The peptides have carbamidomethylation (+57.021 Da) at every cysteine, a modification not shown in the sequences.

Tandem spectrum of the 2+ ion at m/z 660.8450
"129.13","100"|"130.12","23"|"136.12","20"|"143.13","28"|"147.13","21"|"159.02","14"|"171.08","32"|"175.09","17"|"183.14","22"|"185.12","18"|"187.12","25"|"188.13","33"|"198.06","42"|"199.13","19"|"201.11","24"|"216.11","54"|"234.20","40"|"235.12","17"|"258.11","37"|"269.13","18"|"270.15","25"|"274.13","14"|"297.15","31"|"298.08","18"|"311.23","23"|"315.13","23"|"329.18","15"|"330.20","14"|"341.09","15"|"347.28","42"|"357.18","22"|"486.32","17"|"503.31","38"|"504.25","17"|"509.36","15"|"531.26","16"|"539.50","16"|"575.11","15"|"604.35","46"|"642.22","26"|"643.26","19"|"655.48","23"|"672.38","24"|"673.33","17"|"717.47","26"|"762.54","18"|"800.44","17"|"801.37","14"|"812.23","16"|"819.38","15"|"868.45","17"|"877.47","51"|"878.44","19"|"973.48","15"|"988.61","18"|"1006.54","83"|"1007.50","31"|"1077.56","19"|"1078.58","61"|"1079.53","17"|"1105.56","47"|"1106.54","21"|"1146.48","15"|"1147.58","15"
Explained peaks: y1 +K at 147.13; y2 +S at 234.20; y3 +I at 347.28; y5 +GV at 503.31; y6 +T at 604.35; y7 +I at 717.47; y8 +C at 877.47; y9 +E at 1006.54; y10 +V at 1105.56; b2 +NT at 216.11; b3 +V at 315.13; y1-H2O at 129.13; y5-NH3 at 486.32; b2-H2O at 198.06; b3-H2O at 297.15; b7-H2O at 800.44; a2 at 188.13; y5 isotope at 504.25; y8 isotope at 878.44; y9 isotope at 1007.50; y10 isotope at 1106.54
Hits:
* NTVECITGVISK - 99%
Chemical formula: C55H97N15O20S; Error: -0.0 ppm; Bond coverage: 9 of 11; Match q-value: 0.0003; Protein match: Ketol-acid reductoisomerase, chloroplastic (A0A3Q7HC76); Residues: 356-367; Species: Solanum lycopersicum; Residues the ladder does not order: N1-T2, G8-V9

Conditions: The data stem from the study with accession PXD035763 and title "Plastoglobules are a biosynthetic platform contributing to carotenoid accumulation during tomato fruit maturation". Origin (species): Solanum lycopersicum. The sample: strain: Micro-Tom; material: fruit plastoglobules. Digestion of the proteins employed trypsin. Acquisition was done on Orbitrap Exploris 480. Fragments were measured at unit resolution, so match them within 0.5 m/z.